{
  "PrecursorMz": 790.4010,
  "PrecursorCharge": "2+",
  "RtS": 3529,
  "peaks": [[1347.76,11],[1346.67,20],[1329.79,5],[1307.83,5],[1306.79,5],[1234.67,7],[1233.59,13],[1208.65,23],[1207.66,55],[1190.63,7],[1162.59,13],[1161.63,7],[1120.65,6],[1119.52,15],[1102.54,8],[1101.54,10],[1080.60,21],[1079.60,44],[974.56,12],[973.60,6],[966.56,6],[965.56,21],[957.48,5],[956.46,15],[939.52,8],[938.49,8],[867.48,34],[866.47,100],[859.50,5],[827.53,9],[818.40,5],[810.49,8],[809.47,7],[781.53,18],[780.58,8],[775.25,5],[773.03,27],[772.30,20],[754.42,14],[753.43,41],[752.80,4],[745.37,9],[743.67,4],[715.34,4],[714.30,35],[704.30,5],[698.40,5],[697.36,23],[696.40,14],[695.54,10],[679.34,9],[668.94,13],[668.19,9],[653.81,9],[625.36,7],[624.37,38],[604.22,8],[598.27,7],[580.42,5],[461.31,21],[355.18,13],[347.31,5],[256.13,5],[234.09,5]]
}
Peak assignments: 234.09 y2+ +SK, 347.31 y3+ +I, 461.31 y4+ +N, 624.37 y5+ +Y, 753.43 y6+ +E, 866.47 y7+ +L, 965.56 y8+ +V, 1079.60 y9+ +N, 1207.66 y10+ +Q, 1306.79 y11+ +V, 653.81 y11++, 704.30 y12++ +T, 714.30 b7+, 827.53 b8+ +L, 956.46 b9+ +E, 1119.52 b10+ +Y, 1233.59 b11+ +N, 1346.67 b12+ +I, 1190.63 y10-NH3+, 695.54 y12-H2O++, 256.13 b3-H2O+, 355.18 b4-H2O+, 598.27 b6-NH3+, 696.40 b7-H2O+, 697.36 b7-NH3+, 809.47 b8-H2O+, 810.49 b8-NH3+, 938.49 b9-H2O+, 1101.54 b10-H2O+, 1329.79 b12-NH3+, 781.53 p-H2O++, 625.36 y5+ M+1, 698.40 b7-NH3+ M+1, 715.34 b7+ M+1, 754.42 y6+ M+1, 867.48 y7+ M+1, 957.48 b9+ M+1, 966.56 y8+ M+1, 1080.60 y9+ M+1, 1120.65 b10+ M+1, 1208.65 y10+ M+1, 1234.67 b11+ M+1, 1307.83 y11+ M+1, 1347.76 b12+ M+1
Candidate peptides: {"DGTVQNVLEYNISK": "99%"}
Modifications: none | Formula: C68H110N18O25 | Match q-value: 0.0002 | Protein: Flagellar hook protein FlgE (flgE, Q18CZ4) | Precursor neutral mass: 1578.787 Da

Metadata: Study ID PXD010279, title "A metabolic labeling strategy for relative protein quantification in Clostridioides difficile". The sample originates from Clostridioides difficile 630. The sample: strain: 630Δerm; material: cells; extract: cytosolic protein fraction; medium: brain heart infusion (BHI) complex medium; time: late exponential phase; internal standard: 15N-labelled cells grown on 15N-CDCM. Proteolytic enzyme: trypsin. For these measurements the instrument was LTQ Orbitrap Velos and fragmentation was done by CID. Fragment m/z values are accurate only to about 0.5.